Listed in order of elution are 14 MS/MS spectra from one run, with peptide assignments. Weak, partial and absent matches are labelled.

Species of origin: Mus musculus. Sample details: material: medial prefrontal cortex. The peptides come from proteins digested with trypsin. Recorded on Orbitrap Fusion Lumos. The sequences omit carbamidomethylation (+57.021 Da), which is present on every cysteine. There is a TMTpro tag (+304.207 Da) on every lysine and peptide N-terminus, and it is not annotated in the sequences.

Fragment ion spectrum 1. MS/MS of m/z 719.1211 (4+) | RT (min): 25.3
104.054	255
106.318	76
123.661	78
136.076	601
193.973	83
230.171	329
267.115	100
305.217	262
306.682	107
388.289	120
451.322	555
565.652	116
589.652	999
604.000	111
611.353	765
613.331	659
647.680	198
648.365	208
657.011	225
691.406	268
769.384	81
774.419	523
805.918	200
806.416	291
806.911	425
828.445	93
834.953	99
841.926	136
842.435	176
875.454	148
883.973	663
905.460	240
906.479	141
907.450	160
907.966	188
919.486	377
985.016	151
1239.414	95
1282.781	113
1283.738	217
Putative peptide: RSENKNEGQDAMMYCK (90%)
Chemical formula: C101[13C]21H200N28[15N]6O38S3
Theoretical neutral mass: 2872.4452 Da
Explained intensity: 60%
Backbone bonds with an ion: 6 of 15
Species: Mus musculus
Observed mass: 2872.455 Da
Explained peaks:
589.652: b_10^3
611.353: y_2
883.973: b_10^2
613.331: b_11^3
136.076: immonium Y
451.322: y_1
774.419: y_3
919.486: b_11^2
305.217: tag ion
104.054: immonium M
905.460: y_4
657.011: b_12^3
985.016: b_12^2
875.454: b_10-NH3^2

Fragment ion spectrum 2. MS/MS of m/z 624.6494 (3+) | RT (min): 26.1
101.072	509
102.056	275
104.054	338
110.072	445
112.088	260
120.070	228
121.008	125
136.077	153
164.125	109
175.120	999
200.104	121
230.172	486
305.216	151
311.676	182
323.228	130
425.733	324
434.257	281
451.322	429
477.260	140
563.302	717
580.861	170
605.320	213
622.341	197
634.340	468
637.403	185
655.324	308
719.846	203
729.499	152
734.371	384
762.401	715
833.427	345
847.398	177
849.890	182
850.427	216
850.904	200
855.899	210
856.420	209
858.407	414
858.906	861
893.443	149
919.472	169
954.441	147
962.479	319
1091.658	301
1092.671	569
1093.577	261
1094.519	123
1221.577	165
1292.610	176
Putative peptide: EEAQMEVEQYRR (99%)
Chemical formula: C72[13C]7H127N21[15N]2O27S
Theoretical neutral mass: 1870.9168 Da
Explained intensity: 53%
Backbone bonds with an ion: 8 of 11
Species: Mus musculus
Observed mass: 1870.926 Da
Explained peaks:
175.120: y_1
563.302: b_2
762.401: b_4
101.072: immonium Q
634.340: b_3
833.427: y_6-NH3
104.054: immonium M
425.733: y_6^2
962.479: y_7-NH3
655.324: y_10^2
434.257: b_1
102.056: immonium E
112.088: immonium R-NH3
605.320: y_4-NH3
719.846: y_11^2
622.341: y_4
311.676: y_4^2
1292.610: y_10-NH3
1221.577: y_9-NH3
136.077: immonium Y
305.216: tag ion
893.443: b_5
477.260: y_3-NH3
200.104: int. AQ

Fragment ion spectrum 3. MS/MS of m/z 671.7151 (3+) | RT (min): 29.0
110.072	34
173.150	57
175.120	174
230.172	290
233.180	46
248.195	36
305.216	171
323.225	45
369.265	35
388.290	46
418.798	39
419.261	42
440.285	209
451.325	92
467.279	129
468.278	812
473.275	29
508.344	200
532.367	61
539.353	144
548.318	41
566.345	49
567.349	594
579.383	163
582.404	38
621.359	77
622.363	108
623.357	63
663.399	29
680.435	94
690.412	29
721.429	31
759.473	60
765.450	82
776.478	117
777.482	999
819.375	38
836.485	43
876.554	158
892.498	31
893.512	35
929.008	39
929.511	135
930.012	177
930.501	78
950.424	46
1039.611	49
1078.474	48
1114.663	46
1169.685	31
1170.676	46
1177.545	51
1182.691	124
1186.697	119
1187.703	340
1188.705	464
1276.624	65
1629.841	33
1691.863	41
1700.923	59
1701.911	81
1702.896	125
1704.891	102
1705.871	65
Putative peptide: KVVQMQCNLER (90%)
Chemical formula: C73[13C]14H151N21[15N]4O24S2
Theoretical neutral mass: 2012.1156 Da
Explained intensity: 9%
Backbone bonds with an ion: 6 of 10
Species: Mus musculus
Observed mass: 2012.123 Da
Explained peaks:
175.120: y_1
305.216: tag ion
1276.624: y_10
532.367: b_4^2
1177.545: y_9
1078.474: y_8
950.424: y_7
418.798: b_2^2
819.375: y_6
369.265: b_1^2
Likely co-fragmented peptide: YVPTAGK (2+, m/z 672.42): y_1 451.325, y_2 508.344, b_2 567.349, y_3 579.383, y_4 680.435, b_4 765.450, y_5 777.482, b_5 836.485, y_6 876.554, b_6 893.512

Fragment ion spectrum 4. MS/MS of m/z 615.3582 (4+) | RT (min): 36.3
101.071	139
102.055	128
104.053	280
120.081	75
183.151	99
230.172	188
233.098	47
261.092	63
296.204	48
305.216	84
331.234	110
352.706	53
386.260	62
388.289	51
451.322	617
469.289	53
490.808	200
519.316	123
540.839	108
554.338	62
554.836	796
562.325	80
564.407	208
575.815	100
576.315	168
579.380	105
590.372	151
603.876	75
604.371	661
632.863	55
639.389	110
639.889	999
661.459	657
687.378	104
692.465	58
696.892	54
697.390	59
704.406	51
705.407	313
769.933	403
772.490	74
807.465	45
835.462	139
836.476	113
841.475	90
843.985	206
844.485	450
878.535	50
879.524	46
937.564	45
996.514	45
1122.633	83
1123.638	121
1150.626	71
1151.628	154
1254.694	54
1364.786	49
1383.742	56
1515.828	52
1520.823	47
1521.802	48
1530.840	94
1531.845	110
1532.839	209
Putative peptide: KQDGAVAMEMQPLK (99%)
Chemical formula: C89[13C]21H187N21[15N]6O30S2
Theoretical neutral mass: 2457.3905 Da
Explained intensity: 59%
Backbone bonds with an ion: 10 of 13
Species: Mus musculus
Observed mass: 2457.404 Da
Explained peaks:
639.889: b_7^2
554.836: b_5^2
604.371: b_6^2
661.459: y_3
451.322: y_1
769.933: b_9^2
705.407: b_8^2
104.053: immonium M
564.407: y_2
490.808: b_3^2
101.071: immonium Q
102.055: immonium E
519.316: b_4^2
331.234: y_3^2
305.216: tag ion
772.490: y_4-NH3
261.092: int. ME
697.390: b_8-NH3^2 isotope
696.892: b_8-NH3^2
233.098: int. ME-CO
Likely co-fragmented peptide: RNEFLGELQK (3+, m/z 614.70): y_2 579.380, y_3 692.465, b_3 704.406, y_5 878.535, b_7 1150.626

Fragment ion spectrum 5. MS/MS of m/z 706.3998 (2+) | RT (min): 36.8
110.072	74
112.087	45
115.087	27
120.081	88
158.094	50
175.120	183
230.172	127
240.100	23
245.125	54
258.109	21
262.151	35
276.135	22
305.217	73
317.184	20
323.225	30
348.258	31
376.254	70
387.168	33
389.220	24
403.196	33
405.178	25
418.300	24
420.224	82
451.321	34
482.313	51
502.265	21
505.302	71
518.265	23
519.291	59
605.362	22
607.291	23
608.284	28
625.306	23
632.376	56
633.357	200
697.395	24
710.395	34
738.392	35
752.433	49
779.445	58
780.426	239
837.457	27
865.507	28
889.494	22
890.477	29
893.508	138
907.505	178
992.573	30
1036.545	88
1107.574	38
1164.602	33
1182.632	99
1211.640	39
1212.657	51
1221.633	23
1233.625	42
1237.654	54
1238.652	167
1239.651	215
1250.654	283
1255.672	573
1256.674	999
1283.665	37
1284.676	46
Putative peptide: AEQFLVGTSR (99%)
Chemical formula: C56[13C]7H103N15[15N]2O19
Theoretical neutral mass: 1410.7792 Da
Explained intensity: 39%
Backbone bonds with an ion: 8 of 9
Species: Mus musculus
Observed mass: 1410.785 Da
Explained peaks:
780.426: b_4
633.357: b_3
175.120: y_1
907.505: y_8
893.508: b_5
120.081: immonium F
1036.545: y_9
420.224: y_4
305.217: tag ion
505.302: b_2
376.254: b_1
519.291: y_5
779.445: y_7
632.376: y_6
245.125: y_2-NH3
158.094: y_1-NH3
752.433: a_4
112.087: immonium R-NH3
262.151: y_2
387.168: int. EQF-H2O
403.196: y_4-NH3
348.258: a_1
992.573: b_6
890.477: y_8-NH3
405.178: int. EQF
389.220: int. QFL
697.395: precursor-H2O^2
518.265: int. EQFL
605.362: a_3
889.494: y_8-H2O
502.265: y_5-NH3

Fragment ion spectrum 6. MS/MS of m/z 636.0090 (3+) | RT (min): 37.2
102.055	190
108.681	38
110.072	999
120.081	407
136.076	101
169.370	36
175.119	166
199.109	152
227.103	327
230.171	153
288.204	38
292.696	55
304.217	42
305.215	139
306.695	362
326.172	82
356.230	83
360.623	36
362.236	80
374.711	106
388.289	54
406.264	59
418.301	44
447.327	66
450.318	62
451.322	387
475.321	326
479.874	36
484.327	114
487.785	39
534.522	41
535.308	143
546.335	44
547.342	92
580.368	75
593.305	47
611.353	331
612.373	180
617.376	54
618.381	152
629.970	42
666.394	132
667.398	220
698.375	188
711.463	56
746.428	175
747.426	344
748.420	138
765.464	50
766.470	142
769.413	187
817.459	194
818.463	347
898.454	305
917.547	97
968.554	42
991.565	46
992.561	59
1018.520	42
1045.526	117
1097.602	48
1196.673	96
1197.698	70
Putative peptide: TEYAEFLHCK (99%)
Chemical formula: C74[13C]14H134N16[15N]4O24S
Theoretical neutral mass: 1904.9952 Da
Explained intensity: 42%
Backbone bonds with an ion: 9 of 9
Observed mass: 1905.005 Da
Explained peaks:
110.072: immonium H
120.081: immonium F
451.322: y_1
611.353: y_2
898.454: b_5
102.055: immonium E
698.375: b_3
769.413: b_4
535.308: b_2
305.215: tag ion
748.420: y_3
1045.526: b_6
374.711: y_3^2
136.076: immonium Y
406.264: b_1
Likely co-fragmented peptide: GIHVVEEQNLPLVR (3+, m/z 636.38): y_1 175.119, b_2 475.321, y_4 484.327, y_8 968.554, y_9 1097.602, b_8 1196.673

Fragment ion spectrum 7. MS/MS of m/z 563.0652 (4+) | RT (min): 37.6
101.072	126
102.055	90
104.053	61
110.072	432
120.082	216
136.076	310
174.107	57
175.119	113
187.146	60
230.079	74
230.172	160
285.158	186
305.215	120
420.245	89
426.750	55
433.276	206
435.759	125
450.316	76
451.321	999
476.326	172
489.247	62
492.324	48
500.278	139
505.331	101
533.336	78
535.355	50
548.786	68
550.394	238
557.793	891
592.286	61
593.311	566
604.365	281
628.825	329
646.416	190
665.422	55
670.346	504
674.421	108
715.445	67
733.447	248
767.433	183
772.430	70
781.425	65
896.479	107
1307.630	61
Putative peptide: DLLSHEDAATLNDVK (99%)
Chemical formula: C85[13C]14H163N21[15N]4O33
Theoretical neutral mass: 2248.2196 Da
Explained intensity: 66%
Backbone bonds with an ion: 12 of 14
Species: Mus musculus
Observed mass: 2248.232 Da
Explained peaks:
451.321: y_1
557.793: b_7^2
593.311: b_8^2
670.346: b_10-H2O^2
110.072: immonium H
628.825: b_9^2
733.447: b_4
550.394: y_2
646.416: b_3
500.278: b_6^2
435.759: b_5^2
305.215: tag ion
505.331: a_2
102.055: immonium E
420.245: b_1
533.336: b_2
230.079: int. ND
548.786: b_7-H2O^2
715.445: b_4-H2O
426.750: b_5-H2O^2
665.422: y_3

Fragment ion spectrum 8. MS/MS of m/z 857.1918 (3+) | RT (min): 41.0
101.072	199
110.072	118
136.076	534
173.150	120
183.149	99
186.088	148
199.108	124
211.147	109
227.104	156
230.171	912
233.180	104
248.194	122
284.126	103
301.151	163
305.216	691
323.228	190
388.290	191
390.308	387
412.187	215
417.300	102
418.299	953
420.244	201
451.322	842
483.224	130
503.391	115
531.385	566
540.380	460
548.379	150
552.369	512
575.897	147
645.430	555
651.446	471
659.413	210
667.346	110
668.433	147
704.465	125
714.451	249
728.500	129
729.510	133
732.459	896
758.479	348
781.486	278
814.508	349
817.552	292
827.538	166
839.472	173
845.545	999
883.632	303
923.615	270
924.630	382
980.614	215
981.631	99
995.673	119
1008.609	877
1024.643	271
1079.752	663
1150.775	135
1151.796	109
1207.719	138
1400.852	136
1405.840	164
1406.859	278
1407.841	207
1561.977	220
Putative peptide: LINSLYPEGQAPVKK (99%)
Chemical formula: C100[13C]21H200N22[15N]6O31
Theoretical neutral mass: 2568.5461 Da
Explained intensity: 62%
Backbone bonds with an ion: 11 of 14
Species: Mus musculus
Observed mass: 2568.554 Da
Explained peaks:
845.545: b_5
418.299: b_1
732.459: b_4
1008.609: b_6
451.322: y_1
305.216: tag ion
1079.752: y_4
531.385: b_2
645.430: b_3
136.076: immonium Y
540.380: y_4^2
390.308: a_1
883.632: y_2
817.552: a_5
781.486: y_9^2
714.451: b_4-H2O
1561.977: y_9
412.187: int. PEGQ
980.614: a_6
101.072: immonium Q
827.538: b_5-H2O
227.104: int. PE
186.088: int. GQ
668.433: y_7^2
575.897: y_5^2
1150.775: y_5
483.224: int. PEGQA
704.465: a_4
199.108: int. PE-CO
503.391: a_2
284.126: int. PEG

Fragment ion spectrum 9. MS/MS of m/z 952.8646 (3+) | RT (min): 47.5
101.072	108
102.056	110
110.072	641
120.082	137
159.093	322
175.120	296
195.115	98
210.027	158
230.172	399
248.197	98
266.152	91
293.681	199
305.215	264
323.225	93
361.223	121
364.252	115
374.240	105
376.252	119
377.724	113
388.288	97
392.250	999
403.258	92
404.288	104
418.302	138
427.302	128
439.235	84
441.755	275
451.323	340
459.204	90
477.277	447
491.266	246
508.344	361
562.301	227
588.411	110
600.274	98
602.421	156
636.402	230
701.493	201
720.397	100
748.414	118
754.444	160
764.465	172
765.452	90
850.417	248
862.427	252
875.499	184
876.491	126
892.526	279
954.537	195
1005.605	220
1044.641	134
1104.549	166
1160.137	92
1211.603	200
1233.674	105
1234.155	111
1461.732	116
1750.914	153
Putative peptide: SPPPAQAWLFSDHLIQQQGK (90%)
Chemical formula: C119[13C]14H204N30[15N]4O35
Theoretical neutral mass: 2855.5579 Da
Explained intensity: 46%
Backbone bonds with an ion: 8 of 19
Species: Mus musculus
Observed mass: 2855.572 Da
Explained peaks:
392.250: b_1
110.072: immonium H
508.344: y_2
451.323: y_1
159.093: immonium W
892.526: y_5
305.215: tag ion
491.266: int. PPPAQ
636.402: y_3
562.301: int. PPPAQA
1005.605: y_6
875.499: y_5-NH3
764.465: y_4
754.444: b_5
120.082: immonium F
364.252: a_1
101.072: immonium Q
720.397: y_10-H2O^2
266.152: int. PPA

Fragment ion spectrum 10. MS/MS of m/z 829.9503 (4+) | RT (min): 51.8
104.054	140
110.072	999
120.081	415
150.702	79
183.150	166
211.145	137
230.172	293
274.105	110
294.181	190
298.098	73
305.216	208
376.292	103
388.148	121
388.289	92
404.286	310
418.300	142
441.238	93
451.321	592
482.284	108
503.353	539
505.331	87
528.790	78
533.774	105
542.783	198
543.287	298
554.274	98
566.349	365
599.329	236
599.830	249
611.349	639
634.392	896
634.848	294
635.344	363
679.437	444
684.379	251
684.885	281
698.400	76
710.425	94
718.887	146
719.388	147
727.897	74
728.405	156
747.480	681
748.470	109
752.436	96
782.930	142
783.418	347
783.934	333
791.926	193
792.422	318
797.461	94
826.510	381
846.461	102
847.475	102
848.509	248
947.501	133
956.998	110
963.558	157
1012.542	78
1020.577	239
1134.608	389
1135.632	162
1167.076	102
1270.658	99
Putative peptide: VVMITGDNPLTACHVAQELHFIDK (99%)
Chemical formula: C135[13C]14H240N34[15N]4O42S2
Theoretical neutral mass: 3315.7605 Da
Explained intensity: 54%
Backbone bonds with an ion: 14 of 23
Observed mass: 3315.772 Da
Explained peaks:
110.072: immonium H
634.392: b_3
747.480: b_4
451.321: y_1
503.353: b_2
679.437: y_3
120.081: immonium F
1134.608: b_8
826.510: y_4
566.349: y_2
404.286: b_1
848.509: b_5
1020.577: b_7
305.216: tag ion
183.150: int. PL-CO
963.558: y_5
728.405: y_16^3
104.054: immonium M
211.145: int. PL
388.148: int. TGDN
274.105: int. TGD
956.998: b_15^2
482.284: y_5^2
376.292: a_1
752.436: y_10^2
298.098: int. CH
Likely co-fragmented peptide: ISPEDTHLAVSQPLTEMFTNSVCK (4+, m/z 828.93): b_2 505.331, y_2 611.349, y_3 710.425, b_5 846.461, b_6 947.501, y_6 1012.542

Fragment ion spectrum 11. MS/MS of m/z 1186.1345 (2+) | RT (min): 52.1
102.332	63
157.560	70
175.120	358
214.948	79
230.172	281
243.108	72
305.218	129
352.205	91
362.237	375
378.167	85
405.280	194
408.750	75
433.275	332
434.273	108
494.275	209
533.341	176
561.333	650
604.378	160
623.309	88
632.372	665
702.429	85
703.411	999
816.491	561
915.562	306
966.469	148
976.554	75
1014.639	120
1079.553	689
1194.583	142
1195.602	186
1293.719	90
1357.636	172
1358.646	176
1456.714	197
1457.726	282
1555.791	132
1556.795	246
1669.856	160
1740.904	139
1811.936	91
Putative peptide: GAQAAIVVYDITNQETFAR (99%)
Chemical formula: C99[13C]7H168N26[15N]2O33
Theoretical neutral mass: 2370.2504 Da
Explained intensity: 83%
Backbone bonds with an ion: 14 of 18
Species: Mus musculus
Observed mass: 2370.254 Da
Explained peaks:
703.411: b_5
1079.553: y_9
632.372: b_4
561.333: b_3
816.491: b_6
362.237: b_1
175.120: y_1
433.275: b_2
915.562: b_7
1457.726: y_12 isotope
1556.795: y_13 isotope
494.275: y_4
1456.714: y_12
405.280: a_2
1358.646: y_11 isotope
533.341: a_3
1357.636: y_11
604.378: a_4
966.469: y_8
1194.583: y_10
1555.791: y_13
305.218: tag ion
1014.639: b_8
623.309: y_5
378.167: int. VYD
243.108: int. NQ

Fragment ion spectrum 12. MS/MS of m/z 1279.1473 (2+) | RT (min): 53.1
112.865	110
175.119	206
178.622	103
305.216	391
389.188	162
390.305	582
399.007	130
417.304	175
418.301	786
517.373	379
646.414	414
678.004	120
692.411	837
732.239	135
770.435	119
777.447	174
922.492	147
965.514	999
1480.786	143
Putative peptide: IVEMGDENATLDGTDVLFTGR (90%)
Chemical formula: C103[13C]7H178N26[15N]2O39S
Theoretical neutral mass: 2556.2702 Da
Explained intensity: 78%
Backbone bonds with an ion: 7 of 20
Species: Mus musculus
Observed mass: 2556.280 Da
Explained peaks:
965.514: y_9
692.411: y_6
418.301: b_1
390.305: a_1
646.414: b_3
305.216: tag ion
517.373: b_2
175.119: y_1
777.447: b_4

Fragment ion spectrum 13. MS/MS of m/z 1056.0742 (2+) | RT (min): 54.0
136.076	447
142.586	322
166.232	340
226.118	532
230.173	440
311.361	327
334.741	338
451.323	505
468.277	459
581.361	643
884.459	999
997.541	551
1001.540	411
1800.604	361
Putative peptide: YLMGDLLGEGSYGK (90%)
Chemical formula: C83[13C]14H153N17[15N]4O28S
Theoretical neutral mass: 2110.1266 Da
Explained intensity: 60%
Backbone bonds with an ion: 6 of 13
Species: Mus musculus
Observed mass: 2110.134 Da
Explained peaks:
884.459: b_5
581.361: b_2
997.541: b_6
451.323: y_1
468.277: b_1
136.076: immonium Y
1001.540: y_7

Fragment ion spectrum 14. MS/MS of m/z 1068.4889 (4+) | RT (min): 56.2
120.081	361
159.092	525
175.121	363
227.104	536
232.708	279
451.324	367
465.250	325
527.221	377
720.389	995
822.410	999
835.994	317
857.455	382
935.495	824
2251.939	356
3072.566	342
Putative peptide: CVEELPEWNFDGSSTFQSEGSNSDMYLHPVAMFR (60%); else something else (40%)
Observed mass: 4269.926 Da
Explained peaks:
822.410: b_4
720.389: y_6
935.495: b_5
227.104: int. PE
159.092: immonium W
857.455: y_7
175.121: y_1
120.081: immonium F
465.250: b_1